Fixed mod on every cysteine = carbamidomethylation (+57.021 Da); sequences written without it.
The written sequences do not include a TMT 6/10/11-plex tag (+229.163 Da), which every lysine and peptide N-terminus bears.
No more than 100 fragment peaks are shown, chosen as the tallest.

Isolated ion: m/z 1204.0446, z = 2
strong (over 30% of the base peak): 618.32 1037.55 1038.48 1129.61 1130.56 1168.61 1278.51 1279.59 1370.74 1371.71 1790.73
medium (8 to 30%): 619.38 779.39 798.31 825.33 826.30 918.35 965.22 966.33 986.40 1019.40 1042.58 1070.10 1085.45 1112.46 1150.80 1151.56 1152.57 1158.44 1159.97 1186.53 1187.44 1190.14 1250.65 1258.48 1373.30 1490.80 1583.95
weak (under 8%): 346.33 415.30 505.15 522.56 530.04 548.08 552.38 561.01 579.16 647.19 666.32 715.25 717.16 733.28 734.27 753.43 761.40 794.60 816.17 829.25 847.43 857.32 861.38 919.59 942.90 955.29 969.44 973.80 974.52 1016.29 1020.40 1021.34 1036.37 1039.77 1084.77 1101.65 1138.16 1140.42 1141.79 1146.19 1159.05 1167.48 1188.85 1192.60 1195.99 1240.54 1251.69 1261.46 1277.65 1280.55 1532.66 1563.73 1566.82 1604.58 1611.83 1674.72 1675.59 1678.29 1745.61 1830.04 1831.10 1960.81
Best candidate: STCSCPDLQPNGQDLGESGR
How sure: high, 99%
Molecular formula: C92[13C]4H156N29[15N]O38S2 | Explained intensity: 40% | Bond coverage: 10 of 19 | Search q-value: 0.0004
Ion assignments: 505.15 y5+ | 618.32 y6+ | 619.38 y6+ 13C | 733.28 y7+ | 825.33 b5+ | 861.38 y8+ | 918.35 y9+ | 986.40 y18-H2O++ | 1019.40 b7-H2O+ | 1020.40 b7-H2O+ 13C | 1037.55 b7+ | 1038.48 b7+ 13C | 1112.46 y11-NH3+ | 1129.61 y11+ | 1150.80 b8+ | 1240.54 y12-NH3+ | 1250.65 a9+ | 1261.46 b9-NH3+ | 1278.51 b9+ | 1279.59 b9+ 13C | 1370.74 y13+ | 1674.72 b13+ | 1675.59 b13+ 13C | 1830.04 y17+ | 1831.10 y17+ 13C

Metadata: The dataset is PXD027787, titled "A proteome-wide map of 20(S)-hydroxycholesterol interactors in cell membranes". Sample species: Mus musculus. Experimental condition: strain: NIH3T3; material: cell lysate; extract: biotinylated 20(S)-hydroxycholesterol probe pulldown; method: TMT6plex labelling, real-time search. Cleaved with trypsin. The data were collected using CID fragmentation. Expect fragment mass errors of up to 0.5 m/z.